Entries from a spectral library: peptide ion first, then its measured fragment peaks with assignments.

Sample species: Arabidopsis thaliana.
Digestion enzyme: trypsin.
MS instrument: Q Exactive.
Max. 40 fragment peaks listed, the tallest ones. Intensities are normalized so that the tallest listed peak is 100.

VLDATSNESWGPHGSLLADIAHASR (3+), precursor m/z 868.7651
159.087 4
166.061 4
185.165 25 [a2]
213.162 12 [b2]
229.118 4 [int(LD)]
235.119 5 [int(PH)]
251.150 9
270.108 4
300.155 4 [int(LDA)]
328.186 16 [b3]
333.187 4 [y3]
398.216 6
470.246 4 [y4]
541.285 7 [y5]
654.366 15 [y6]
685.422 4
722.891 7 [y14^2+]
751.398 18 [y15^2+]
769.393 6 [y7]
798.472 7
840.433 10 [y8]
844.436 11 [y16^2+]
859.964 17
863.100 4
887.950 21 [y17^2+]
952.470 10 [y18^2+]
1000.982 5 [y19-NH3^2+]
1009.493 22 [y19^2+]
1053.006 52 [y20^2+]
1103.532 44 [y21^2+]
1130.040 6 [y22-H2O^2+]
1139.052 31 [y22^2+]
1175.650 5
1187.553 22 [y23-H2O^2+]
1196.564 100 [y23^2+]
1210.652 15 [y12]
1252.602 7
1338.731 9
1444.775 8 [y14]
1485.785 10
Confidence: secure, 99%

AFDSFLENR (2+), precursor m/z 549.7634
147.113 2
173.130 2
175.119 11 [y1]
191.118 70 [a2]
201.123 3
203.066 5 [int(DS)]
217.099 3 [int(SF-H2O)]
219.113 22 [b2]
230.012 2
235.108 4 [int(SF)]
263.102 8 [int(FD)]
272.134 4 [y2-NH3]
289.162 17 [y2]
304.128 3
310.257 3
332.124 7 [int(FDS-H2O)]
334.139 8 [b3]
350.135 6 [int(FDS)]
403.159 4 [b4-H2O]
418.202 15 [y3]
531.288 26 [y4]
596.957 4
597.408 6
678.356 28 [y5]
765.389 54 [y6]
780.420 13
783.477 5
862.403 13 [y7-H2O]
880.414 100 [y7]
Confidence: secure, 99%